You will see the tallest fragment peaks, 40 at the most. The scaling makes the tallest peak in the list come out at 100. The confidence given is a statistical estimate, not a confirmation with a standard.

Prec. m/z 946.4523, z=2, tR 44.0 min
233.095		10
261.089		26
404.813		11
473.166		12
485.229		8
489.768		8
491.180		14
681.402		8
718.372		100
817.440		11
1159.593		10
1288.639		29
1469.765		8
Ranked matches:
  MEETIENVEVPSSNVSK - highly likely
Calculated monoisotopic mass: 1890.8881 Da | Precursor error: +1.0 ppm | Intensity explained: 83% | Backbone bonds with an ion: 6 of 16 | Protein match: Nucleolar protein 4 (NOP4, P37838) | Location: 1-17 | Taxon: Saccharomyces cerevisiae
Identified fragments: a2+ 233.10 | b2+ 261.09 | b4-H2O+ 473.17 | b4+ 491.18 | y7+ 718.37 | y8+ 817.44 | y11+ 1159.59 | y12+ 1288.64

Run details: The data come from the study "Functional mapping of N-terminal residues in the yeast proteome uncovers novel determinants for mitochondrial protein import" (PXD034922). The biological source of the sample is Saccharomyces cerevisiae. Sample details: strain: BY4741; material: cells; genotype: NAT3-protein A tagged; treatment: bait Nat3p (NatB); extract: IgG affinity purification of translating ribosomes (sel-TRAP). Protease used: trypsin. Instrument = Q Exactive; fragmentation = HCD.